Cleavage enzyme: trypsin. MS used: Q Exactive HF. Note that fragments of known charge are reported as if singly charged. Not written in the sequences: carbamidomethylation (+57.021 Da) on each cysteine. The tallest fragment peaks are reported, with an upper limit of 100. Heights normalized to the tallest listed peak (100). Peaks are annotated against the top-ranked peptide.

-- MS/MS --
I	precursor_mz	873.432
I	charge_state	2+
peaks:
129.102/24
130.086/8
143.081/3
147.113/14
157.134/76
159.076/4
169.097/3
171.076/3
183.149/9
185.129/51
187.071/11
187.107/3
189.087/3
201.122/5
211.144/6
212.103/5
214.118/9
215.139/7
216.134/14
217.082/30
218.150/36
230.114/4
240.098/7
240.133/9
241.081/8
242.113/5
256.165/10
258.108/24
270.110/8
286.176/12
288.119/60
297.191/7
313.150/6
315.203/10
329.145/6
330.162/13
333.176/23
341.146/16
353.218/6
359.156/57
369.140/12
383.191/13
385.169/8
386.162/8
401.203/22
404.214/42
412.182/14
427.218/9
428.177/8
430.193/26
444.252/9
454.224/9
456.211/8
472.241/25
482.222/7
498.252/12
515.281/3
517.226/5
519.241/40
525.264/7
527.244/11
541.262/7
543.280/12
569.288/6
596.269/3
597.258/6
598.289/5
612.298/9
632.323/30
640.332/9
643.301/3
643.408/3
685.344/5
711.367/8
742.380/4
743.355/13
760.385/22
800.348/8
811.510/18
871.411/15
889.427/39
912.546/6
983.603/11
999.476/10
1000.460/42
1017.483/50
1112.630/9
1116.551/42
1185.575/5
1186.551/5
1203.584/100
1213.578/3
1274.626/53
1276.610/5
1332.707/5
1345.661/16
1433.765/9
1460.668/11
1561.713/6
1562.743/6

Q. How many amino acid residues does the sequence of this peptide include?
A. Length: 17 residues.

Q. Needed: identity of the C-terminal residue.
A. Lysine, i.e. K.

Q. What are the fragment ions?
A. 129.102: y1-H2O, 130.086: y1-NH3, 143.081: int. AA, 147.113: y1, 157.134: a2, 159.076: int. AS, 169.097: int. SV-H2O, 185.129: b2, 187.071: int. DA, 187.107: int. SV, 189.087: int. TD-CO, 201.122: y2-NH3, 212.103: int. AAS-H2O, 215.139: int. IT, 217.082: int. TD, 218.150: y2, 230.114: int. AAS, 240.098: int. QE-H2O, 258.108: int. QE, 270.110: int. TDA-H2O, 286.176: b3, 288.119: int. TDA, 333.176: y3, 359.156: int. TDAA, 383.191: b4-H2O, 401.203: b4, 404.214: y4, 472.241: b5, 515.281: a6, 519.241: y5, 525.264: b6-H2O, 543.280: b6, 612.298: b7-H2O, 632.323: y6, 711.367: b8-H2O, 742.380: y7-H2O, 743.355: y7-NH3, 760.385: y7, 871.411: y8-H2O, 889.427: y8, 999.476: y9-H2O, 1000.460: y9-NH3, 1017.483: y9, 1116.551: y10, 1185.575: y11-H2O, 1186.551: y11-NH3, 1203.584: y11, 1274.626: y12, 1345.661: y13

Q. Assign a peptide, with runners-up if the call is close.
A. {"AITDAASVQEQLDAN(+0.98)AK": "secure, 99%"}

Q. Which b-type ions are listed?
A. b2, b3, b4, b5 and b6.

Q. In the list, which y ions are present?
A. y1, y2, y3, y4, y5, y6, y7, y8, y9, y10, y11, y12 and y13.

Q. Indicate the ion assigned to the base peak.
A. mz=1203.584; ion=y11; description=the last 11 residues (SVQEQLDANAK), charge 1+